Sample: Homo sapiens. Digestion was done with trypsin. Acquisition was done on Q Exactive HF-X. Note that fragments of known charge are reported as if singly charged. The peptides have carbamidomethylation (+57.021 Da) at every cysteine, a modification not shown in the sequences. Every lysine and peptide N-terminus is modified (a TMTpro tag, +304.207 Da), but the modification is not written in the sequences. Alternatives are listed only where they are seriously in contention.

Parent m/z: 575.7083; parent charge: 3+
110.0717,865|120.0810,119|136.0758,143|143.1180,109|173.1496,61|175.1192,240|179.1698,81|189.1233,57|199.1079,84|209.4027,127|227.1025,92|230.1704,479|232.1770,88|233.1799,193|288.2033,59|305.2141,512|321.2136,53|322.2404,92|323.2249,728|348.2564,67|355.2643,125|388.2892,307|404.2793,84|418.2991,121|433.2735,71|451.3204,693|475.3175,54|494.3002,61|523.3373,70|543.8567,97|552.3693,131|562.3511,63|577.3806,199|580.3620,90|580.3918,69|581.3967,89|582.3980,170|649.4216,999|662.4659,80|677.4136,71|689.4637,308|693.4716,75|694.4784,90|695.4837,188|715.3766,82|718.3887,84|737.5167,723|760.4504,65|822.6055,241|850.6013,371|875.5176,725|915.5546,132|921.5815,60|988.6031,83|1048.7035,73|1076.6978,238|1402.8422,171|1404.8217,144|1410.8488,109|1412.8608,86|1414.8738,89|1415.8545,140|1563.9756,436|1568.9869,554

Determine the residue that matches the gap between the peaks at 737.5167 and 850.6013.
Between the peaks lies a gap of 113.0846, matching leucine or isoleucine (L/I), for which the residue mass is 113.0841.

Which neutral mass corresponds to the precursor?
1724.103 Da; that is (m/z − 1.00728) times 3.

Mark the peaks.
305.2141: cleaved tag, 451.3204: y1, 552.3693: y2, 649.4216: y3, 737.5167: b1, 760.4504: y4-H2O, 822.6055: a2, 850.6013: b2, 875.5176: y5, 988.6031: y6, 1048.7035: a4, 1076.6978: b4

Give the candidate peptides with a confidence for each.
  KIPEPTK [98%]

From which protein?
Titin (TTN, Q8WZ42), residues 11927 to 11933.

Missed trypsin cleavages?
The number of missed sites is 1: after K1.